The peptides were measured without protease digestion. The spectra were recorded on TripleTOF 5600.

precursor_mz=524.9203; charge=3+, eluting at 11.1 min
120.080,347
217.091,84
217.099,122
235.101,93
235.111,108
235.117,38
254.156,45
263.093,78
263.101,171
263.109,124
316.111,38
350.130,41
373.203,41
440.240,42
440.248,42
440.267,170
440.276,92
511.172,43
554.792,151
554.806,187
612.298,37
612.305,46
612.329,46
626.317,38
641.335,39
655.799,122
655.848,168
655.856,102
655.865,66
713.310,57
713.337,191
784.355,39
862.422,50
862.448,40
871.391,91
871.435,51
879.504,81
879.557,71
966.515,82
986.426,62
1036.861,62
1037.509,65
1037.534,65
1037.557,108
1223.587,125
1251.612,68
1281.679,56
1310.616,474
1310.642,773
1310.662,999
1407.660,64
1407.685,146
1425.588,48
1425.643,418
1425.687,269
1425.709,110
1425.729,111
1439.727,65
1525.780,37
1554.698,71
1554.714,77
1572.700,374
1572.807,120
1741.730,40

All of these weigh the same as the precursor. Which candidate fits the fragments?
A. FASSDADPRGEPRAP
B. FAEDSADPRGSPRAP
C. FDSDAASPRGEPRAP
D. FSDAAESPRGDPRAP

FDSDAASPRGEPRAP, candidate C. The matched b and y ions number 6 for A, 3 for B, 15 for C and 7 for D.

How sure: 99%
Peaks accounted for: 120.080 -> Imm-F | 235.111 -> a2 | 263.101 -> b2 | 350.130 -> b3 | 440.240 -> y8²⁺ | 440.267 -> y4 | 554.792 -> y11²⁺ | 612.305 -> y12²⁺ | 626.317 -> y6 | 655.848 -> y13²⁺ | 713.337 -> y14²⁺ | 862.448 -> y8-NH3 | 879.504 -> y8 | 966.515 -> y9 | 986.426 -> b10-H2O | 1037.557 -> y10 | 1223.587 -> y12 | 1310.642 -> y13 | 1407.660 -> y14-H2O | 1425.687 -> y14